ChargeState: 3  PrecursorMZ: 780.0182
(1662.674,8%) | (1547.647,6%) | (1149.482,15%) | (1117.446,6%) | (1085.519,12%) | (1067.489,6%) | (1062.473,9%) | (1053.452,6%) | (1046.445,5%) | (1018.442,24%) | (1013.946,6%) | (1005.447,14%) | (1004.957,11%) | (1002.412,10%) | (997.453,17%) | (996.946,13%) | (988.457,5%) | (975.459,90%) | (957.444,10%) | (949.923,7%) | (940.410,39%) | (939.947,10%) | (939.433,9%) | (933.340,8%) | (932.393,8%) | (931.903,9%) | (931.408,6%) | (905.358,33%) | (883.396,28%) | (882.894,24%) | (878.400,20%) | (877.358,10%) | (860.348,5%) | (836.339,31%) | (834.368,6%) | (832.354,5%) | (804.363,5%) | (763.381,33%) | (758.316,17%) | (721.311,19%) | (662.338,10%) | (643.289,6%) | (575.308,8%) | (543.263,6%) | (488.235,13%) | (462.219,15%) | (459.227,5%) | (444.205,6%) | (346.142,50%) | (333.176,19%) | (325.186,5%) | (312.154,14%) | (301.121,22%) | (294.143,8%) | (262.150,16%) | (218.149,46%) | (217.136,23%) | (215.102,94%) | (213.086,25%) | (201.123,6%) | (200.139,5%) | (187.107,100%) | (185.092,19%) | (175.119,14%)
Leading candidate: DPVQCSRDVM(ox)ICPDTSLEDAK, probability 99%
Elemental formula: C94H156N26O37S3
Calculated mass: 2337.0287 Da
Cleavages seen: 11 of 20
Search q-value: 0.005
Neutral mass: 2337.033 Da
Order not shown by the fragments: D1-P2, C5-C12, A20-K21
Explained peaks:
(1662.674,8%) n/a | (1547.647,6%) n/a | (1149.482,15%) n/a | (1117.446,6%) n/a | (1085.519,12%) n/a | (1067.489,6%) n/a | (1062.473,9%) n/a | (1053.452,6%) n/a | (1046.445,5%) n/a | (1018.442,24%) n/a | (1013.946,6%) y18++ | (1005.447,14%) n/a | (1004.957,11%) n/a | (1002.412,10%) n/a | (997.453,17%) n/a | (996.946,13%) n/a | (988.457,5%) n/a | (975.459,90%) y9 | (957.444,10%) y9-H2O | (949.923,7%) y17++ | (940.410,39%) n/a | (939.947,10%) n/a | (939.433,9%) n/a | (933.340,8%) n/a | (932.393,8%) n/a | (931.903,9%) n/a | (931.408,6%) n/a | (905.358,33%) n/a | (883.396,28%) n/a | (882.894,24%) n/a | (878.400,20%) y8 | (877.358,10%) n/a | (860.348,5%) n/a | (836.339,31%) n/a | (834.368,6%) n/a | (832.354,5%) n/a | (804.363,5%) n/a | (763.381,33%) y7 | (758.316,17%) n/a | (721.311,19%) n/a | (662.338,10%) y6 | (643.289,6%) PDTSLE internal | (575.308,8%) y5 | (543.263,6%) n/a | (488.235,13%) y9++ | (462.219,15%) y4 | (459.227,5%) n/a | (444.205,6%) y4-H2O | (346.142,50%) n/a | (333.176,19%) y3 | (325.186,5%) PVQ internal | (312.154,14%) b3 | (301.121,22%) n/a | (294.143,8%) b3-H2O | (262.150,16%) n/a | (218.149,46%) y2 | (217.136,23%) n/a | (215.102,94%) n/a | (213.086,25%) b2 | (201.123,6%) y2-NH3 | (200.139,5%) y2-H2O | (187.107,100%) n/a | (185.092,19%) a2 | (175.119,14%) n/a

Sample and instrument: The sample material stems from Mus musculus. Recorded for this sample: material: whole brain; genotype: wild type (Grb2 fl/fl control). The proteins underwent trypsin digestion. Mass spectrometer Q Exactive Plus, fragmentation HCD.